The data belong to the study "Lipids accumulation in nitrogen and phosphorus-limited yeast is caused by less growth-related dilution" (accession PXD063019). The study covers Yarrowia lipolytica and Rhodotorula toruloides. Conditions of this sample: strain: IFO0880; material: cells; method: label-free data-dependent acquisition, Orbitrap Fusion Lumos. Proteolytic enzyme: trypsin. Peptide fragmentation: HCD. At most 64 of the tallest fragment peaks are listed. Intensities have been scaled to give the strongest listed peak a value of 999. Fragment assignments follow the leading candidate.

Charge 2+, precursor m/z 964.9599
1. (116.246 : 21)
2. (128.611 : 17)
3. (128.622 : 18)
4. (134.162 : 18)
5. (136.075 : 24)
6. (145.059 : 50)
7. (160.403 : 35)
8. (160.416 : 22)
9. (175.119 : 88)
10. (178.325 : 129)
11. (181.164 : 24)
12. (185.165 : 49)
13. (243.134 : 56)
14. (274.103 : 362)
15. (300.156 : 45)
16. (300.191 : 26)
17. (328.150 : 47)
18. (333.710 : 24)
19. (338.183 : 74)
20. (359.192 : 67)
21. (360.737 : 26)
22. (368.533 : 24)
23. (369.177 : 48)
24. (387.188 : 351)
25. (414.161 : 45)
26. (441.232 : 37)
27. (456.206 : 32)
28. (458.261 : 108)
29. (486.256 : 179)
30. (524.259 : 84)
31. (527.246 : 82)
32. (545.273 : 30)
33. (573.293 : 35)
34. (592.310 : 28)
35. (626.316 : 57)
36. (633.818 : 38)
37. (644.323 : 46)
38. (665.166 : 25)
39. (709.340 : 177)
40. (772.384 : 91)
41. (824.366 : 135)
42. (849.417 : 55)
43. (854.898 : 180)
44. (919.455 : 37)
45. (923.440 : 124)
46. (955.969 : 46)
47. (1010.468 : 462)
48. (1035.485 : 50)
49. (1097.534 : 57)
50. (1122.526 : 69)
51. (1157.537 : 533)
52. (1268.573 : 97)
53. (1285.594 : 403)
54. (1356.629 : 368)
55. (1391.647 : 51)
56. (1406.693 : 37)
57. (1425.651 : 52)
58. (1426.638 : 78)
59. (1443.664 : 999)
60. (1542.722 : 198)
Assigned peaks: y1 at 175.119 | y2 at 338.183 | y3 at 524.259 | y5 at 709.340 | y6 at 824.366 | y7 at 923.440 | y8 at 1010.468 | y9 at 1157.537 | y10 at 1285.594 | y11 at 1356.629 | y12 at 1443.664 | y13 at 1542.722 | b2 at 145.059 | b3 at 274.103 | b4 at 387.188 | b5 at 486.256 | b6 at 573.293 | b7 at 644.323 | b8 at 772.384 | b9 at 919.455 | y10-17 at 1268.573 | y12-18 at 1425.651 | y12-17 at 1426.638 | b4-18 at 369.177 | b7-18 at 626.316 | a4 at 359.192 | a5 at 458.261 | int(EL) at 243.134 | int(GEL) at 300.156 | int(LVS) at 300.191 | imm Y at 136.075
Call: SGELVSAQFSVDNAWYR
Estimated probability: 99%
Modified residues: none | Molecular formula: C86H125N23O28 | Calculated mass: 1927.9064 Da | Explained intensity: 81% | Precursor neutral mass: 1927.905 Da